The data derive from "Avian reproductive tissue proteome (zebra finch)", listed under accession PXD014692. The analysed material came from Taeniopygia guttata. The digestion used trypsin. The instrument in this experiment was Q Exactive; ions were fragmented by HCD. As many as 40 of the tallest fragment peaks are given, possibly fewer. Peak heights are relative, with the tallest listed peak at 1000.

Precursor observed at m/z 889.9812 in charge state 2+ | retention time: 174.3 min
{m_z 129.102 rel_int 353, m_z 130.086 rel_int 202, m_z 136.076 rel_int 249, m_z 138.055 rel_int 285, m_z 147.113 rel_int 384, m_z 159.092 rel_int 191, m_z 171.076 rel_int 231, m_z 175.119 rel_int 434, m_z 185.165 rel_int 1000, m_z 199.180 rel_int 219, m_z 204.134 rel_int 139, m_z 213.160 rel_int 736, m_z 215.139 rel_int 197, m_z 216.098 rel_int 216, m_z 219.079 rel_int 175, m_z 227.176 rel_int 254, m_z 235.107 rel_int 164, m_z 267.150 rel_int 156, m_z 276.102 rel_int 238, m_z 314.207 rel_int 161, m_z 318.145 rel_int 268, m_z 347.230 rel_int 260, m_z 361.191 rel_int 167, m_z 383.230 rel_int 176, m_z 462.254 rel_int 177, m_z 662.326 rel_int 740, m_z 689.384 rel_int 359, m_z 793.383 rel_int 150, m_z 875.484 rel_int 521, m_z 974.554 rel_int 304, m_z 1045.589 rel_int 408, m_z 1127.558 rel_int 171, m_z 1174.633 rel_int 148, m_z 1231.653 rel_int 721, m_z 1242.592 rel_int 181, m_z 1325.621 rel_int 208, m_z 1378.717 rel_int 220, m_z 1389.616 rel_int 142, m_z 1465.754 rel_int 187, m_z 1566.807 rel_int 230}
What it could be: {"VLTSFGEAVK(+58.01)NLDSIK": "75%"}
Measured neutral mass: 1777.948 Da
Fragment annotation: 129.102: y1-H2O | 130.086: y1-NH3 | 147.113: y1 | 185.165: a2 | 213.160: b2 | 215.139: int LT | 235.107: int SF | 314.207: b3 | 347.230: y3 | 383.230: b4-H2O | 462.254: y4 | 689.384: y6 | 875.484: y7 | 974.554: y8 | 1045.589: y9 | 1174.633: y10 | 1231.653: y11 | 1378.717: y12 | 1465.754: y13 | 1566.807: y14